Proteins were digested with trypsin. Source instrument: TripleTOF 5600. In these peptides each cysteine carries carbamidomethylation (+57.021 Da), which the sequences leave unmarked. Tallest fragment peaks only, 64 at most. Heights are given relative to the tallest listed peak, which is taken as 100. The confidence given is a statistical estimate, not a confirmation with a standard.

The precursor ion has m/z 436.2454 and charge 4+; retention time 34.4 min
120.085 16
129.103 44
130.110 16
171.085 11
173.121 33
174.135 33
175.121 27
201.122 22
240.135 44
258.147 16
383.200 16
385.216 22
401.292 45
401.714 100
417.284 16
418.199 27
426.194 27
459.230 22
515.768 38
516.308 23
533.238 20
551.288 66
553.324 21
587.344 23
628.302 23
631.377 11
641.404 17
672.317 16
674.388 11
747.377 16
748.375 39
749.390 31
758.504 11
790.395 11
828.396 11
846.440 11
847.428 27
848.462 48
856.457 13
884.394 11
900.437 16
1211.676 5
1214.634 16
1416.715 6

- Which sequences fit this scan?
  #1 LKASQLAIDIRDNER: 99%

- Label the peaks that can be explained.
  401.714 is y6²⁺; 551.288 is y9²⁺; 515.768 is y8²⁺; 175.121 is y1; 418.199 is y3; 459.230 is y7²⁺; 533.238 is y4; 641.404 is b6; 1214.634 is y10; 672.317 is y5-NH3

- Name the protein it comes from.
  Macrophage-capping protein (A0A8C2PS22), residues 221 to 235; number of other genes with the same peptide: 51.